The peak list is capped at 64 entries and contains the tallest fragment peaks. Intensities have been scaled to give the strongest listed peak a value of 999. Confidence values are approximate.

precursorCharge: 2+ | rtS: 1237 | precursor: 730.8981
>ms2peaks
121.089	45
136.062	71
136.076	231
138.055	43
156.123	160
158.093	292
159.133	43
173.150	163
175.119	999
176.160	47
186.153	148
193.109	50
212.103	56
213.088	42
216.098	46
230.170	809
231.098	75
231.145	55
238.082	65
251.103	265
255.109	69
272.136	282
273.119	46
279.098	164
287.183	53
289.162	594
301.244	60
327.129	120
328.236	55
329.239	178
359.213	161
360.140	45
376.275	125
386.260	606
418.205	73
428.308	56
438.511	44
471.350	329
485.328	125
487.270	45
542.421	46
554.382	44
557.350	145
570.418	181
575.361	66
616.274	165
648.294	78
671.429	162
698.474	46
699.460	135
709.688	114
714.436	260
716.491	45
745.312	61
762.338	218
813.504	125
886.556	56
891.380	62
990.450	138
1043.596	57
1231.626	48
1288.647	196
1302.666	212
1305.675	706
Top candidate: IK[TMT6plex]VENTEENR, probability 0.99
Modified residues: a TMT 6/10/11-plex tag on K2 | Formula: C58[13C]4H106N17[15N]O22 | Mass error: -1.2 ppm | Cleavages seen: 7 of 9 | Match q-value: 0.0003
Fragment annotation:
175.119 y1
289.162 y2
418.205 y3
648.294 y5
762.338 y6
891.380 y7
990.450 y8
471.350 b2
570.418 b3
699.460 b4
813.504 b5
1043.596 b7
158.093 y1-NH3
272.136 y2-NH3
745.312 y6-NH3
542.421 a3
360.140 internal TEE
230.170 whole tag

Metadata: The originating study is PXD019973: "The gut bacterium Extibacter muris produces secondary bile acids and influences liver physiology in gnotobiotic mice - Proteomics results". Species: Mus musculus. Experimental condition: material: liver. Digested with trypsin. The peptides were measured on Q Exactive HF.